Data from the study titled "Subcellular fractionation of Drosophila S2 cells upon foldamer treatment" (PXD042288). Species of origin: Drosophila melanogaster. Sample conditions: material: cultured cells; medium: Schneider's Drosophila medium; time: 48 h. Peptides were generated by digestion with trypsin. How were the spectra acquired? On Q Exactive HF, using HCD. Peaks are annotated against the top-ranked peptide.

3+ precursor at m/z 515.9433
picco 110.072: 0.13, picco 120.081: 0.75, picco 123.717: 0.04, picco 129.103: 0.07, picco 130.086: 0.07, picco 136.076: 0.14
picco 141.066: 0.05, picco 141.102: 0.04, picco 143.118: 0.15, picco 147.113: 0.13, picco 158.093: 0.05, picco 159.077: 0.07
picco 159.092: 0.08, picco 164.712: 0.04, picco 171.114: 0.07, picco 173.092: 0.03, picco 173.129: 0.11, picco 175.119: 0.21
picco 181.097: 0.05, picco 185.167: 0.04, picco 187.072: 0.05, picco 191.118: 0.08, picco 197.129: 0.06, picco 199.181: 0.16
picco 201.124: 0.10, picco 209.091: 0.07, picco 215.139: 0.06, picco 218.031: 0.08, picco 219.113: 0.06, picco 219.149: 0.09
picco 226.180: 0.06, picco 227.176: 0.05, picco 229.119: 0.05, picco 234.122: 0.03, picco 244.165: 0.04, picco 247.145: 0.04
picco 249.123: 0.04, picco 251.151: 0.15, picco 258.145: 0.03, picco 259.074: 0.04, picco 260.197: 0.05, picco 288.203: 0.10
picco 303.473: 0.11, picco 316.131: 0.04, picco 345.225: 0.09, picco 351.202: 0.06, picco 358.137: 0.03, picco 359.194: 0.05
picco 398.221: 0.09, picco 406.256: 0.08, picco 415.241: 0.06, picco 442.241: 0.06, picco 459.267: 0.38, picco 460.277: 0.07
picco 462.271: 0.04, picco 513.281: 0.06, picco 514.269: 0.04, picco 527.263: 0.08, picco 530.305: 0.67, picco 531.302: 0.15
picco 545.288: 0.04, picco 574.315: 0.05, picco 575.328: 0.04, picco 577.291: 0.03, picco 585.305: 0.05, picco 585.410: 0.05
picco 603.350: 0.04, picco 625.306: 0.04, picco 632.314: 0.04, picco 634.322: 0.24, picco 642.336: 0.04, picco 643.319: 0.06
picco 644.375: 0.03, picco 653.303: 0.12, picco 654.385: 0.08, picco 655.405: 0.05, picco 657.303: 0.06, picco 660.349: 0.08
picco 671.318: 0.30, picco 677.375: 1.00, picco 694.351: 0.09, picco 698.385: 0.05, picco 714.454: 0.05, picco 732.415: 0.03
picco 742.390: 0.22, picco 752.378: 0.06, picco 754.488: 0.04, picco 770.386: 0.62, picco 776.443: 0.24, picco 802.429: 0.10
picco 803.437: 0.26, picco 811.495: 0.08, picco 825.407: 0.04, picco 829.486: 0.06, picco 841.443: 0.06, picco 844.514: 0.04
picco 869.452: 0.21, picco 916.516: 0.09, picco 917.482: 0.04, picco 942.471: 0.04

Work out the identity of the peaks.
175.12 y1+ +R
288.20 y2+ +I
345.23 y3+ +G
459.27 y4+ +N
530.31 y5+ +A
677.38 y6+ +F
776.44 y7+ +V
251.15 b2+ +LH
398.22 b3+ +F
527.26 b4+ +E
671.32 b6+ +SG
770.39 b7+ +V
869.45 b8+ +V
158.09 y1-NH3+
442.24 y4-NH3+
513.28 y5-NH3+
660.35 y6-NH3+
653.30 b6-H2O+
752.38 b7-H2O+
643.32 a6+
742.39 a7+
143.12 int(GI-CO)
171.11 int(GI)
191.12 int(FA-CO)
219.11 int(FA)
219.15 int(VF-CO)
247.15 int(VF)
110.07 imm H
120.08 imm F

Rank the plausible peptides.
LHFESGVVFANGIR - confident, 99%